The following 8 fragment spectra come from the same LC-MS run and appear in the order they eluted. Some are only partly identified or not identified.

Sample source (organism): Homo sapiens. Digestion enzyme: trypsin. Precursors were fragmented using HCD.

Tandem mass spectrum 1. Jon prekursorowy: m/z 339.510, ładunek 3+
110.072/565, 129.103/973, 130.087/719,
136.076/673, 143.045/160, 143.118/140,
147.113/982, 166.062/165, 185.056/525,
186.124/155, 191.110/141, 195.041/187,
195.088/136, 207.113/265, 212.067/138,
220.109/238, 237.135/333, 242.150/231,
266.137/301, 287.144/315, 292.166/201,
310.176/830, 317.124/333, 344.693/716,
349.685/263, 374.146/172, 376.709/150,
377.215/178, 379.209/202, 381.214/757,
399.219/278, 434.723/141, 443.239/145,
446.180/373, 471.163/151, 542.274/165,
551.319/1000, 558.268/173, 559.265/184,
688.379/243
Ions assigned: 147.11 [y(1)] | 310.18 [y(2)] | 381.21 [y(3)] | 191.11 [y(3)^2+] | 551.32 [y(5)] | 688.38 [y(6)] | 344.69 [y(6)^2+] | 129.10 [y(1)-H2O] | 130.09 [y(1)-NH3] | 292.17 [y(2)-H2O] | 212.07 [b(2)-H2O] | 195.09 [internal HG] | 237.14 [internal VH] | 242.15 [internal GLA] | 379.21 [internal HGLA] | 110.07 [imm(H)] | 136.08 [imm(Y)]
Leading candidate: DNVHGLAYK, probability 99%
Molecular formula: C45H69N13O14 | Monoisotopic mass: 1015.5087 Da | Explained intensity: 63% | Order not shown by the fragments: D1-V3, G5-L6

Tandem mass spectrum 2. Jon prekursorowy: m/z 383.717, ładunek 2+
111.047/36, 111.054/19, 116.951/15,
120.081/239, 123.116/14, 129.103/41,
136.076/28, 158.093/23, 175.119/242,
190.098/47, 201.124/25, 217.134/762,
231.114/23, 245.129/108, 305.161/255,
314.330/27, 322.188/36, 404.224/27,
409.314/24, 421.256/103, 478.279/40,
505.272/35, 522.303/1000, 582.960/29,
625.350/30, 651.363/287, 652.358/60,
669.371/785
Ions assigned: 175.12 [y(1)] | 322.19 [y(2)] | 421.26 [y(3)] | 522.30 [y(4)] | 669.37 [y(5)] | 245.13 [b(2)] | 158.09 [y(1)-NH3] | 305.16 [y(2)-NH3] | 505.27 [y(4)-NH3] | 651.36 [y(5)-H2O] | 217.13 [a(2)] | 201.12 [internal TV] | 120.08 [imm(F)]
Leading candidate: PFTVFR, probability 99%
Molecular formula: C38H55N9O8 | Monoisotopic mass: 765.4174 Da | Explained intensity: 89% | Order not shown by the fragments: none

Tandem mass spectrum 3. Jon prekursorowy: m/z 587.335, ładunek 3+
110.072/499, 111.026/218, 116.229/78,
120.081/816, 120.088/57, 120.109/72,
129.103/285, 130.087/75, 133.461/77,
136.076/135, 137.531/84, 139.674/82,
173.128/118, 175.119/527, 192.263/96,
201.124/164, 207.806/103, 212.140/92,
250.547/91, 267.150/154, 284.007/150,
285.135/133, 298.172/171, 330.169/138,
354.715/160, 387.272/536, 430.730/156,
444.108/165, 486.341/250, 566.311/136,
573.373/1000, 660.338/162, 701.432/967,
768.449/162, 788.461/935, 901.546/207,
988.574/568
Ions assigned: 175.12 [y(1)] | 387.27 [y(3)] | 486.34 [y(4)] | 573.37 [y(5)] | 701.43 [y(6)] | 788.46 [y(7)] | 901.55 [y(8)] | 988.57 [y(9)] | 330.17 [b(5)^2+] | 212.14 [b(2)-CH4SO] | 173.13 [internal LS-CO] | 201.12 [internal LS] | 285.14 [internal FH] | 110.07 [imm(H)] | 120.08 [imm(F)]
Leading candidate: M(ox)KVFHLSLSQSVVLR, probability 99%
Molecular formula: C79H134N22O21S | Monoisotopic mass: 1758.9815 Da | Explained intensity: 71% | Order not shown by the fragments: M1-H5, V13-L14

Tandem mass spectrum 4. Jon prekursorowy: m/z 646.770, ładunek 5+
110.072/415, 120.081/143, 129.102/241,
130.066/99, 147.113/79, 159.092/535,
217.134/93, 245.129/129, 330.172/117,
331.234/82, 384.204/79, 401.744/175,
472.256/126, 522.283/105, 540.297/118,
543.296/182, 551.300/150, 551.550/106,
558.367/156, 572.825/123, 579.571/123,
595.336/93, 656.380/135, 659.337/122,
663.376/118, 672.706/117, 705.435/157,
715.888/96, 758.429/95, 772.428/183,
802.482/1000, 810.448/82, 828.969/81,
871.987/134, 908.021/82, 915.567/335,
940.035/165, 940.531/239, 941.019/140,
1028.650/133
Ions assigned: 147.11 [y(1)] | 331.23 [y(3)] | 558.37 [y(5)] | 705.44 [y(6)] | 802.48 [y(7)] | 401.74 [y(7)^2+] | 915.57 [y(8)] | 1028.65 [y(9)] | 522.28 [b(4)] | 659.34 [b(5)] | 330.17 [b(5)^2+] | 772.43 [b(6)] | 940.04 [b(16)^2+] | 672.71 [b(17)^3+] | 129.10 [y(1)-H2O] | 595.34 [b(5)-CH4SO] | 217.13 [internal PF-CO] | 245.13 [internal PF] | 384.20 [internal VFH] | 472.26 [internal PFVQ] | 543.30 [internal PFVQA] | 656.38 [internal PFVQAL] | 110.07 [imm(H)] | 120.08 [imm(F)] | 159.09 [imm(W)] | 940.53 [b(16)^2+ M+1]
Leading candidate: M(ox)KVFHLSLSQSVVLRHHWILPFVQALK, probability 90%
Molecular formula: C153H241N41O34S | Monoisotopic mass: 3228.8110 Da | Explained intensity: 78% | Order not shown by the fragments: M1-F4, S7-H16, V23-Q24, A25-L26

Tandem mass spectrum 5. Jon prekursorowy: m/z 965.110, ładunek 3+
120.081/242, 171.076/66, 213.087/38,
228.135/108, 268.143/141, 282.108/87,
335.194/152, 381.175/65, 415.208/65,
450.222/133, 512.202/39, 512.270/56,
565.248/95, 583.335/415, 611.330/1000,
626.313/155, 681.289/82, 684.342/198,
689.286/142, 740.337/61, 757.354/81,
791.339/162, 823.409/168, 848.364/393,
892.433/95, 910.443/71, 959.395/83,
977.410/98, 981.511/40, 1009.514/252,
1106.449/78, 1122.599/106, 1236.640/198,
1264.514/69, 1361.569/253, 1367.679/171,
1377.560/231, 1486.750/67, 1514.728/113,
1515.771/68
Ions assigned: 335.19 [y(3)] | 450.22 [y(4)] | 565.25 [y(5)] | 791.34 [y(7)] | 848.36 [y(8)] | 977.41 [y(9)] | 1106.45 [y(10)] | 1264.51 [y(12)] | 1361.57 [y(13)] | 681.29 [y(13)^2+] | 959.40 [y(9)-H2O] | 268.14 [b(2)-H2O] | 415.21 [b(3)-H2O] | 512.27 [b(4)-H2O] | 611.33 [b(5)-H2O] | 823.41 [b(7)-H2O] | 910.44 [b(8)-H2O] | 1009.51 [b(9)-H2O] | 1122.60 [b(10)-H2O] | 1236.64 [b(11)-H2O] | 1367.68 [b(12)-H2O] | 684.34 [b(12)-H2O^2+] | 1514.73 [b(13)-H2O] | 213.09 [internal PD] | 228.14 [internal LN] | 626.31 [internal PDSVLN] | 120.08 [imm(F)]
Leading candidate: Q(deam)RFPVPDSVLNMFPGTEEGPEDDSTK, probability 65%; else QRFPVPDSVLN(deam)MFPGTEEGPEDDSTK, probability 15%

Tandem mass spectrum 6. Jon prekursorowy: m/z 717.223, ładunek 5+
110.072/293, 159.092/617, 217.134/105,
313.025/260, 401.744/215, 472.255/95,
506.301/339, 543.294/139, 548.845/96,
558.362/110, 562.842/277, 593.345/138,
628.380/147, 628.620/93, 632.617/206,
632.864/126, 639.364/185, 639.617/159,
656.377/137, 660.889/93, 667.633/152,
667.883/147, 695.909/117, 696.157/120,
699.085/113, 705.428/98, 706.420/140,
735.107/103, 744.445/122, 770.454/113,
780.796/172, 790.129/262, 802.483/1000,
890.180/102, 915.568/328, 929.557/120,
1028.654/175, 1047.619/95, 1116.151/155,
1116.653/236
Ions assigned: 558.36 [y(5)] | 705.43 [y(6)] | 802.48 [y(7)] | 401.74 [y(7)^2+] | 915.57 [y(8)] | 1028.65 [y(9)] | 506.30 [b(8)^2+] | 562.84 [b(9)^2+] | 706.42 [b(12)^2+] | 770.45 [b(13)^2+] | 1047.62 [b(18)^2+] | 1116.15 [b(19)^2+] | 744.45 [b(19)^3+] | 790.13 [b(20)^3+] | 667.88 [y(11)-NH3^2+] | 472.26 [internal PFVQ] | 543.29 [internal PFVQA] | 656.38 [internal PFVQAL] | 110.07 [imm(H)] | 159.09 [imm(W)] | 1116.65 [b(19)^2+ M+1]
Leading candidate: LVRMKVFHLSLSQSVVLRHHWILPFVQALK, probability 90%
Molecular formula: C170H273N47O36S | Monoisotopic mass: 3581.0697 Da | Explained intensity: 66% | Order not shown by the fragments: L1-H8, S10-S12, S14-R18, V26-K30

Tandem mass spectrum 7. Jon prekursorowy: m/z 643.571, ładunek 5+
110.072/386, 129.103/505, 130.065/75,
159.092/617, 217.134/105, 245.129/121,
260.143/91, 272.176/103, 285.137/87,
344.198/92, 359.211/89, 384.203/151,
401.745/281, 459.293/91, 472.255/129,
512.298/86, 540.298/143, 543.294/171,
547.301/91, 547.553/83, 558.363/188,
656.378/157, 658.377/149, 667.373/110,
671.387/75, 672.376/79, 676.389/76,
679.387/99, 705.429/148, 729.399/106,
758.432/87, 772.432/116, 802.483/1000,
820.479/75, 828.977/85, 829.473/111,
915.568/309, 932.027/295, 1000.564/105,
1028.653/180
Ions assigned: 459.29 [y(4)] | 558.36 [y(5)] | 705.43 [y(6)] | 802.48 [y(7)] | 401.75 [y(7)^2+] | 915.57 [y(8)] | 1028.65 [y(9)] | 260.14 [b(2)] | 359.21 [b(3)] | 932.03 [b(16)^2+] | 1000.56 [b(17)^2+] | 667.37 [b(17)^3+] | 729.40 [b(18)^3+] | 129.10 [y(1)-H2O] | 245.13 [b(4)-NH3^2+] | 285.14 [internal FH] | 344.20 [internal PFV] | 384.20 [internal VFH] | 472.26 [internal PFVQ] | 512.30 [internal KVFH] | 543.29 [internal PFVQA] | 656.38 [internal PFVQAL] | 110.07 [imm(H)] | 159.09 [imm(W)]
Leading candidate: MKVFHLSLSQSVVLRHHWILPFVQALK, probability 90%
Molecular formula: C153H241N41O33S | Monoisotopic mass: 3212.8161 Da | Explained intensity: 78% | Order not shown by the fragments: M1-K2, F4-H16, Q24-K27

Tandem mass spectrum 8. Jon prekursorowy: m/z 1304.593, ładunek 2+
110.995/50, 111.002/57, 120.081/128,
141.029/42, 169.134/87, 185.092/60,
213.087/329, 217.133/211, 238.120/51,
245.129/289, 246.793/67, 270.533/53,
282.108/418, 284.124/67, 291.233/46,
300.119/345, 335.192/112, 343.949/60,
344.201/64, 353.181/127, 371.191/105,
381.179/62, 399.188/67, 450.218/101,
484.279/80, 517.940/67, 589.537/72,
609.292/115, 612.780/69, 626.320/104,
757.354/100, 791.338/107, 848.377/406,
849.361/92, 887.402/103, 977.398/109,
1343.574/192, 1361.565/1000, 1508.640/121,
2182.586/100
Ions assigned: 335.19 [y(3)] | 450.22 [y(4)] | 791.34 [y(7)] | 848.38 [y(8)] | 977.40 [y(9)] | 1361.57 [y(13)] | 1508.64 [y(14)] | 245.13 [b(2)] | 344.20 [b(3)] | 1343.57 [y(13)-H2O] | 217.13 [a(2)] | 185.09 [internal PD-CO] | 213.09 [internal PD] | 282.11 [internal PDS-H2O] | 284.12 [internal EGP] | 300.12 [internal PDS] | 399.19 [internal VPDS] | 120.08 [imm(F)]
Leading candidate: FPVPDSVLNMFPGTEEGPEDDSTK, probability 90%
Molecular formula: C114H170N26O42S | Monoisotopic mass: 2607.1687 Da | Explained intensity: 71% | Order not shown by the fragments: F1-P2, P4-M10, P12-E15, P18-D20, S22-K24